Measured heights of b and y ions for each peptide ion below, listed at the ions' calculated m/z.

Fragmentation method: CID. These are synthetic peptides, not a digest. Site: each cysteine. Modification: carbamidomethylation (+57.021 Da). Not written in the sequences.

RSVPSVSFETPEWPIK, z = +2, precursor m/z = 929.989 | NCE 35
260.197 1 y(2)
343.209 4 b(3)
357.250 33 y(3)
440.262 3 b(4)
495.256 1 b(9)++
500.261 1 y(8)++
527.294 3 b(5)
543.329 43 y(4)
594.306 1 b(11)++
617.311 2 y(10)++
626.362 8 b(6)
658.828 2 b(12)++
672.372 1 y(5)
710.361 1 y(12)++
713.394 6 b(7)
751.867 4 b(13)++
758.888 1 y(13)++
769.424 30 y(6)
800.394 21 b(14)++
808.422 2 y(14)++
856.936 7 b(15)++
860.462 12 b(8)
870.472 25 y(7)
989.505 33 b(9)
999.515 3 y(8)
1090.553 36 b(10)
1146.583 3 y(9)
1187.605 2 b(11)
1233.615 7 y(10)
1316.648 100 b(12)
1332.683 1 y(11)
1419.715 2 y(12)
1502.727 76 b(13)
1516.768 7 y(13)
1599.780 1 b(14)
1615.837 1 y(14)
1712.864 7 b(15)

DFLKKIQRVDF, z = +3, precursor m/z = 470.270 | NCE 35
166.086 4 y(1)
263.103 16 b(2)
281.113 2 y(2)
316.692 1 b(5)++
332.674 1 y(5)++
373.234 2 b(6)++
376.187 3 b(3)
389.216 6 y(6)++
437.263 1 b(7)++
453.264 14 y(7)++
504.282 1 b(4)
515.314 3 b(8)++
517.311 43 y(8)++
536.283 5 y(4)
564.848 7 b(9)++
573.853 100 y(9)++
622.362 26 b(10)++
632.377 6 b(5)
647.388 7 y(10)++
664.341 11 y(5)
745.461 1 b(6)
777.425 8 y(6)
873.519 1 b(7)
905.520 7 y(7)
1029.620 1 b(8)
1033.615 1 y(8)

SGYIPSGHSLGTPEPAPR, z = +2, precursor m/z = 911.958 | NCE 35
272.172 2 y(2)
308.124 18 b(3)
343.209 1 y(3)
421.208 6 b(4)
440.262 36 y(4)
469.259 1 y(9)++
500.248 1 b(10)++
518.261 1 b(5)
569.304 1 y(5)
579.283 4 b(12)++
581.304 3 y(11)++
605.293 1 b(6)
609.815 2 y(12)++
653.331 1 y(13)++
662.314 1 b(7)
666.357 38 y(6)
701.857 100 y(14)++
740.857 1 b(15)++
758.399 28 y(15)++
767.405 9 y(7)
776.376 1 b(16)++
799.373 11 b(8)
824.426 33 y(8)
839.931 6 y(16)++
868.442 3 y(17)++
886.405 7 b(9)
937.510 14 y(9)
999.489 10 b(10)
1024.542 29 y(10)
1056.511 5 b(11)
1157.559 13 b(12)
1161.601 10 y(11)
1218.623 8 y(12)
1254.611 1 b(13)
1305.655 7 y(13)
1383.654 16 b(14)
1402.707 86 y(14)
1480.707 1 b(15)
1515.791 1 y(15)
1551.744 3 b(16)
1648.797 1 b(17)
1678.855 1 y(16)

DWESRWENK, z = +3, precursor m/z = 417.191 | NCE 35
131.081 1 y(2)++
147.113 1 y(1)
261.156 5 y(2)
302.114 18 b(2)
337.648 2 b(5)++
366.693 2 y(5)++
390.198 2 y(3)
410.209 25 y(6)++
431.156 2 b(3)
474.730 100 y(7)++
495.209 1 b(7)++
518.188 1 b(4)
552.231 2 b(8)++
567.770 2 y(8)++
576.278 3 y(4)
674.289 1 b(5)
732.379 1 y(5)
819.411 1 y(6)
860.369 1 b(6)
948.453 1 y(7)
989.411 1 b(7)

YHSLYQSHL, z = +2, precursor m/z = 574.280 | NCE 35
242.629 1 y(4)++
251.126 1 b(4)++
269.161 4 y(2)
301.130 79 b(2)
324.161 1 y(5)++
356.193 5 y(3)
388.162 8 b(3)
424.219 1 y(7)++
440.203 1 b(7)++
484.251 8 y(4)
492.749 28 y(8)++
501.246 3 b(4)
508.733 29 b(8)++
647.315 15 y(5)
664.309 4 b(5)
760.399 17 y(6)
792.367 4 b(6)
847.431 100 y(7)
879.400 4 b(7)
984.490 1 y(8)
1016.458 1 b(8)